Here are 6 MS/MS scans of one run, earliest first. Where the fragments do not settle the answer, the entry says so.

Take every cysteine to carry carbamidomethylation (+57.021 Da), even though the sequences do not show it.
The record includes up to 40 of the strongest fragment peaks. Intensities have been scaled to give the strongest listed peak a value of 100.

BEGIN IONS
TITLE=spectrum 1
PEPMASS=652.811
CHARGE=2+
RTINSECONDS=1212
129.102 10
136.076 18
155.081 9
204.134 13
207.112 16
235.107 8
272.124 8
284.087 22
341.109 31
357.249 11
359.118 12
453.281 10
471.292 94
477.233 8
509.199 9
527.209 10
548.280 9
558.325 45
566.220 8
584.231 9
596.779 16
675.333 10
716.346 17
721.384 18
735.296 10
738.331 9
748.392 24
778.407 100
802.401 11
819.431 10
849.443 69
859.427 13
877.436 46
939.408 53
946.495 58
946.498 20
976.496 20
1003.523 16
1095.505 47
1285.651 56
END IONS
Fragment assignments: no assignments
Top hit: none found
Observed mass: 1303.607 Da

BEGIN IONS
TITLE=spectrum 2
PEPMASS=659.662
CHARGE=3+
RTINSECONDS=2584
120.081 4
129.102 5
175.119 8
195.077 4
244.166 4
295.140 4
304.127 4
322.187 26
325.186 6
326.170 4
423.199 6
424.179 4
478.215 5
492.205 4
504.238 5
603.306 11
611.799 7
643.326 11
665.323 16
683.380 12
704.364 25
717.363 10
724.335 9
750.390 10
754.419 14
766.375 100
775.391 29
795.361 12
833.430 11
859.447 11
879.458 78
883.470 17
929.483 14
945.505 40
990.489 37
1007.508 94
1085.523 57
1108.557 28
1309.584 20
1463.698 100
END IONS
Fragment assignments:
1463.698	y13
1085.523	y9
322.187	y2
883.470	y7
754.419	y6
683.380	y5
175.119	y1
611.799	y10^2+
120.081	F immonium
Top hit: VLETAPGSHSDEAFITFR
Certainty: 0.90
Not ruled out: n/a
Modified residues: none; Share of listed intensity explained: 28%; Protein's organism: Chlamydomonas reinhardtii; Observed mass: 1975.964 Da

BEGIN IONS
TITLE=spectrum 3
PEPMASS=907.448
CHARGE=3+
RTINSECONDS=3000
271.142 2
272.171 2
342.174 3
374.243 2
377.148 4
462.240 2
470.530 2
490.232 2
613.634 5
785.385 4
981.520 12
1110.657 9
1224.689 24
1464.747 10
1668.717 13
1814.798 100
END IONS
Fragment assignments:
1464.747	y13
785.385	b8
342.174	b4
374.243	y3
271.142	b3
Top hit: AAQAVQSEGLGEDPHQGGPEQLFNLK
Certainty: 0.60
Not ruled out: other (0.40)
Observed mass: 2719.322 Da

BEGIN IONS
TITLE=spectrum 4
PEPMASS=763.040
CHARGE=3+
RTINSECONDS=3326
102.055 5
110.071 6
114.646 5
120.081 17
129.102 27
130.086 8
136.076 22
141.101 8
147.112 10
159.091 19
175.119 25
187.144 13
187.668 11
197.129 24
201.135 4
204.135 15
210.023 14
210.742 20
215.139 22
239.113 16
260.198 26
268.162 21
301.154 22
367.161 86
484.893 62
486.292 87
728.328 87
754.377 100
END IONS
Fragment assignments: no assignments
Top hit: unknown
Observed mass: 2286.098 Da

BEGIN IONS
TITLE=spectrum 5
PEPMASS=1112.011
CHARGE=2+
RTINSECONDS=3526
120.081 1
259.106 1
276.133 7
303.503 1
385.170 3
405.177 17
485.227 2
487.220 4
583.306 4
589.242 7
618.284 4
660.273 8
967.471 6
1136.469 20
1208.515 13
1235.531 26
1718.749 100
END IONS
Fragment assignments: no assignments
Top hit: no confident match
Observed mass: 2222.007 Da

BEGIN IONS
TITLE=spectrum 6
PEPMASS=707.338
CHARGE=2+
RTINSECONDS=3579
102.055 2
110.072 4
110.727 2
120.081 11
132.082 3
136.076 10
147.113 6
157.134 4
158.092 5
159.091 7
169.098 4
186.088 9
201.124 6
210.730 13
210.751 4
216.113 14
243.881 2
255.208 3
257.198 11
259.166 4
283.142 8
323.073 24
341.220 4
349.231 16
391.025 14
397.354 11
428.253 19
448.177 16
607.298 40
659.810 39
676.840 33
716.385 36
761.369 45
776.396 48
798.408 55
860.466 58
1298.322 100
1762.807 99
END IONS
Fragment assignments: no assignments
Top hit: no reliable match
Observed mass: 1412.661 Da

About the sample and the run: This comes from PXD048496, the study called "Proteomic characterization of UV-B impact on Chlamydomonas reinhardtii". Derived from Chlamydomonas reinhardtii. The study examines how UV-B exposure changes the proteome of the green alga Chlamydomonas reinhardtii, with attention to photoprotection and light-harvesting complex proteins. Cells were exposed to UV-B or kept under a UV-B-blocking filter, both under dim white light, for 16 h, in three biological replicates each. Cells disrupted with glass beads; membrane-enriched pellet solubilized in SDS/Laemmli, stacked in NuPAGE gel, in-gel trypsin digestion; nanoLC-MS/MS on a C18 column with 120-min gradient, Q Exactive HF, label-free. Sample details: material: cells, membrane-enriched pellet; treatment: UV-B; time: 16 h; medium: High Salt Medium. The protease used was trypsin. Mass spectrometer used: Q Exactive HF.